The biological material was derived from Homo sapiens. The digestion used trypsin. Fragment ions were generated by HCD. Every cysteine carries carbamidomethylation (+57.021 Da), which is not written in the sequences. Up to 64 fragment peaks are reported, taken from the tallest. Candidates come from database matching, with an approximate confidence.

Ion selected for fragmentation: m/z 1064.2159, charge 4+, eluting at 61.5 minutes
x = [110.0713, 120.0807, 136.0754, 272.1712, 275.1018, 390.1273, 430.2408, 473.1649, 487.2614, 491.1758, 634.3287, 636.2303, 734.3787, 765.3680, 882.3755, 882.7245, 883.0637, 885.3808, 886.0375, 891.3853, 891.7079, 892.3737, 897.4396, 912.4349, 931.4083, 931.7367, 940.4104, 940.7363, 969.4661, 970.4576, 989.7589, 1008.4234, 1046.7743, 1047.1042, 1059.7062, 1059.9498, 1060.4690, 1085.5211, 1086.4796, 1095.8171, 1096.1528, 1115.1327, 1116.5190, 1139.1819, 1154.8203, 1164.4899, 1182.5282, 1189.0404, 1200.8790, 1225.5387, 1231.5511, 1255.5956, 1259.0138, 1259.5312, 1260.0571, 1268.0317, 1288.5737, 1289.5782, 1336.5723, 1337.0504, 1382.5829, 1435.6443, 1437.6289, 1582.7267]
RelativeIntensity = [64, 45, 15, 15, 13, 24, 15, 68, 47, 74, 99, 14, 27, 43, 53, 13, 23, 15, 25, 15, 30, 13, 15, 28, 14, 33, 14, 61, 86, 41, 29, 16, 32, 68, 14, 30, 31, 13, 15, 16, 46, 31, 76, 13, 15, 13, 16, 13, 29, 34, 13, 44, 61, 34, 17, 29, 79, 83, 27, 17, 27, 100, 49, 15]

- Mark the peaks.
  272.1712 -> y2 | 430.2408 -> y4 | 487.2614 -> y5 | 634.3287 -> y6 | 765.3680 -> y7 | 912.4349 -> y8 | 969.4661 -> y9 | 1116.5190 -> y10 | 1231.5511 -> y11 | 1288.5737 -> y12 | 1435.6443 -> y13 | 1582.7267 -> y14 | 1200.8790 -> y33+++ | 275.1018 -> b2 | 390.1273 -> b3 | 491.1758 -> b4 | 1382.5829 -> b12 | 1008.4234 -> b18++ | 1268.0317 -> b23++ | 1336.5723 -> b24++ | 891.3853 -> b24+++ | 940.4104 -> b25+++ | 1046.7743 -> b28+++ | 1095.8171 -> b29+++ | 473.1649 -> b4-H2O | 636.2303 -> b5-H2O | 1259.0138 -> b23-H2O++ | 1259.5312 -> b23-NH3++ | 1059.7062 -> precursor-H2O++++ | 1059.9498 -> precursor-NH3++++ | 110.0713 -> imm H | 120.0807 -> imm F | 136.0754 -> imm Y | 1047.1042 -> b28+++ isotope | 1096.1528 -> b29+++ isotope | 1289.5782 -> y12 isotope

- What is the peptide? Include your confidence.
  1. (-17.03)-QYDTYGEEGLKDGHQSSHGDIFSHFFGDFGFMFGGTPR: high